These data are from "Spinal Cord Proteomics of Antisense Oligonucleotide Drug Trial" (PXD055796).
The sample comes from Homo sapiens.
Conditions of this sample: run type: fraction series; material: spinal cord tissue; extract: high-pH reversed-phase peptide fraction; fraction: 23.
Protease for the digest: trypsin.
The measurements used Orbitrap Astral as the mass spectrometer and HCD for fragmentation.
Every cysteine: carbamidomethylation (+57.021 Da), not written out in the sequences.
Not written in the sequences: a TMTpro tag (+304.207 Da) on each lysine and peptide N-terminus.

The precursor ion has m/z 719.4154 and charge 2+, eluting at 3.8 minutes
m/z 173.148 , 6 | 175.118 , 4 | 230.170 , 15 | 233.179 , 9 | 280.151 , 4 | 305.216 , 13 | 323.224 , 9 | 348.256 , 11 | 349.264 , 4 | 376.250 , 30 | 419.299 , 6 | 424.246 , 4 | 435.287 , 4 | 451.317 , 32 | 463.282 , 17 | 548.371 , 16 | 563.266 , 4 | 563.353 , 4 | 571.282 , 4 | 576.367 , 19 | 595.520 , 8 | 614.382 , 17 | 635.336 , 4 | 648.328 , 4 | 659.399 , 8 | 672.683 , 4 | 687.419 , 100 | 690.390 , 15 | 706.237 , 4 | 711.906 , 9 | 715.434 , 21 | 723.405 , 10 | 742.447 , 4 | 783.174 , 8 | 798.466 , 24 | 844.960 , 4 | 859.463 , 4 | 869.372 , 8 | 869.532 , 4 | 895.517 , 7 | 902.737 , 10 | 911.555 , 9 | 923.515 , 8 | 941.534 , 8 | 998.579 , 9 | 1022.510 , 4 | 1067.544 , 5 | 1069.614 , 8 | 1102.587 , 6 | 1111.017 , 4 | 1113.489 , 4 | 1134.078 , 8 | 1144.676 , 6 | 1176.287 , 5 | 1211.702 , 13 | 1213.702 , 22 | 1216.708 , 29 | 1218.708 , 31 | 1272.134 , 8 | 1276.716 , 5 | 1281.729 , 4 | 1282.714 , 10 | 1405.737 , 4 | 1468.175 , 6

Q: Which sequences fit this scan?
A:
#1 ASLM(+15.99)TYK, 99%

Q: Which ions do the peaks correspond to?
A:
  451.32 y1
  614.38 y2
  715.43 y3
  376.25 b1
  463.28 b2
  576.37 b3
  723.41 b4
  798.47 y4-64
  911.56 y5-64
  998.58 y6-64
  659.40 b4-64
  923.52 b6-64
  348.26 a1
  435.29 a2
  548.37 a3
  687.42 precursor-64^2
  305.22 tag ion